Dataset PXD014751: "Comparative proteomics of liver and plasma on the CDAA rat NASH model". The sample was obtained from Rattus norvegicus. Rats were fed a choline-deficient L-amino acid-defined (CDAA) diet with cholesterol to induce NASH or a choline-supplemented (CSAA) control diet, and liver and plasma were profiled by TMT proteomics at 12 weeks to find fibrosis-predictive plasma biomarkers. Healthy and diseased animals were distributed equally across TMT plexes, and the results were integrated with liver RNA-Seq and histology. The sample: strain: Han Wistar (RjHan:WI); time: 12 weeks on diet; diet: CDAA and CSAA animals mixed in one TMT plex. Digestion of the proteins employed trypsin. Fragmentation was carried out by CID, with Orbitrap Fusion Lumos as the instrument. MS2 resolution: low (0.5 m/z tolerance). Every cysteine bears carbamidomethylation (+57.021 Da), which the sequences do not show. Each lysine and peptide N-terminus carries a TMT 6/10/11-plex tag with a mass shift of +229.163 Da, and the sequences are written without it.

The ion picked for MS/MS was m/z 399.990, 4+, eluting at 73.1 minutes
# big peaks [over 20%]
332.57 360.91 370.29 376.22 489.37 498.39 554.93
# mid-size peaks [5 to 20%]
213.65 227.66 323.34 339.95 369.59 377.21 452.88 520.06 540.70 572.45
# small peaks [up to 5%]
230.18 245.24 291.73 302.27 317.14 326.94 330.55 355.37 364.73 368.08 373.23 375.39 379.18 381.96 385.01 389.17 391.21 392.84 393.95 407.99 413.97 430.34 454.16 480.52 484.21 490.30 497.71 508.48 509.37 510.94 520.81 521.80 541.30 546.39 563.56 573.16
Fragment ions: b6^3 (332.57), b4-H2O^2 (360.91), y1 (376.22), y1 M+1 (377.21), b2 (454.16), y2 (489.37), y2 M+1 (490.30), b6^2 (498.39), b7^2 (554.93), y7^2 (572.45)
Match: SHQRPCLLK
Match confidence: 99%
Could also be: nothing close
PTMs: only the fixed ones; Calculated monoisotopic mass: 1595.9336 Da; Cleavages seen: 4 of 8; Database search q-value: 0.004; Cleavage: one end was not made by the enzyme; Stretches of unproven order: S1-H2, Q3-C6